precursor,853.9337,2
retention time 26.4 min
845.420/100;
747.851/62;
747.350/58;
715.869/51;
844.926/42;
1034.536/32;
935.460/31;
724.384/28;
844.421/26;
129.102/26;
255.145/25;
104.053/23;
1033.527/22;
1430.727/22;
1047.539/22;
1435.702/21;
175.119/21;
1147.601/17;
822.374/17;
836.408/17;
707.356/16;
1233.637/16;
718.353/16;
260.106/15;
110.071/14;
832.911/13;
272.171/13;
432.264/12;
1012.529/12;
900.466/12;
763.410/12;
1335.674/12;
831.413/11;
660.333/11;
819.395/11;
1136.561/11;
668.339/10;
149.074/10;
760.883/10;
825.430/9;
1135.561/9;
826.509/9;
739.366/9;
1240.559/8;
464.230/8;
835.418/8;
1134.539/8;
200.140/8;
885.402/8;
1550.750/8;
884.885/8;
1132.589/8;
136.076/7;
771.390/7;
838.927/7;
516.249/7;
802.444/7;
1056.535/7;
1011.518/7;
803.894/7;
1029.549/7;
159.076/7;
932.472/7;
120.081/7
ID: MQPFRFHSIYQPR 70%; else MQPFRFHSLYQPR 25%
These differ only by I and L, which have the same mass.
Precursor neutral mass: 1705.853 Da
Peak annotations for the leading candidate: p-NH3^2 = 845.420, y11-NH3^2 = 715.869, p-H2O^2 = 844.926, y11^2 = 724.384, y2-NH3 = 255.145, immonium M = 104.053, y11-NH3 = 1430.727, y8 = 1047.539, b11 = 1435.702, y1 = 175.119, b11^2 = 718.353, b2 = 260.106, immonium H = 110.071, y2 = 272.171, y7 = 900.466, y6 = 763.410, b5 = 660.333, immonium Y = 136.076, b8^2 = 516.249, immonium F = 120.081
Another precursor seems to contribute: GEGQGMLVLDKDMSAR/2 at m/z 853.91, with y4 = 464.230, y6 = 707.356, y7 = 822.374, y8 = 935.460, y9 = 1034.536, y12 = 1335.674

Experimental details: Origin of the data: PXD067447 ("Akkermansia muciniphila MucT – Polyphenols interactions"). organism=Akkermansia muciniphila ATCC BAA-835. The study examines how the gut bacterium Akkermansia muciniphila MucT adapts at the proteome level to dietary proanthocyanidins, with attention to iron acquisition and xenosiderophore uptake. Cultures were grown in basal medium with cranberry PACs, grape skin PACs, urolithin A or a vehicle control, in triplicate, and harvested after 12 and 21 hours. Recorded for this sample: strain: MucT (ATCC BAA-835); material: cells; medium: basal medium; treatment: vehicle control; time: 12 h. Proteolysis was carried out with trypsin. Mass spectrometer Orbitrap Exploris 480, fragmentation HCD.